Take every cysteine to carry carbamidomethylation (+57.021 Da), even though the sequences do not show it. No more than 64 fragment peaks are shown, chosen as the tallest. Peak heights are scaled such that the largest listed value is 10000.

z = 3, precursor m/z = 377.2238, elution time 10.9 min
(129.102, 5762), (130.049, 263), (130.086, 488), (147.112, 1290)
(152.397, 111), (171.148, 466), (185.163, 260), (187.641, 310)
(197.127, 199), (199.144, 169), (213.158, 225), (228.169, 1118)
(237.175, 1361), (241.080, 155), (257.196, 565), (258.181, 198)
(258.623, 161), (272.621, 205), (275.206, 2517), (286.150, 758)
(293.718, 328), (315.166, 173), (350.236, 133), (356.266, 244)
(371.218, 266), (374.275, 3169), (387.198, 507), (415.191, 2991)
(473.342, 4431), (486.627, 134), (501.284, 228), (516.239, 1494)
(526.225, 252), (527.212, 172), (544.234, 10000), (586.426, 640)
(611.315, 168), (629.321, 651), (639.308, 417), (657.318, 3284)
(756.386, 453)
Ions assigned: 129.102 y1-H2O, 130.086 y1-NH3, 147.112 y1, 171.148 int VV-CO, 185.163 int IV-CO, 187.641 y3++, 199.144 int VV, 213.158 int IV, 228.169 int VK, 237.175 y4++, 257.196 y2-H2O, 258.181 y2-NH3, 272.621 b4++, 275.206 y2, 286.150 b2, 293.718 y5++, 356.266 y3-H2O, 371.218 prec-H2O+++, 374.275 y3, 387.198 a3, 415.191 b3, 473.342 y4, 516.239 a4, 526.225 b4-H2O, 527.212 b4-NH3, 544.234 b4, 586.426 y5, 629.321 a5, 639.308 b5-H2O, 657.318 b5, 756.386 b6
Best hit: REEEIVVKK
P(correct): 99%
Mods: none
Bonds covered: 7 of 8
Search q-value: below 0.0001
Measured neutral mass: 1128.650 Da

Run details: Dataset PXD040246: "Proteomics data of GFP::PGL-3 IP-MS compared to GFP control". This sample is of Caenorhabditis elegans origin. Recorded for this sample: material: embryos; treatment: heat stress (26 °C); extract: GFP-Trap immunoprecipitation. The enzyme used for digestion was trypsin. Acquisition: HCD on Orbitrap Exploris 480.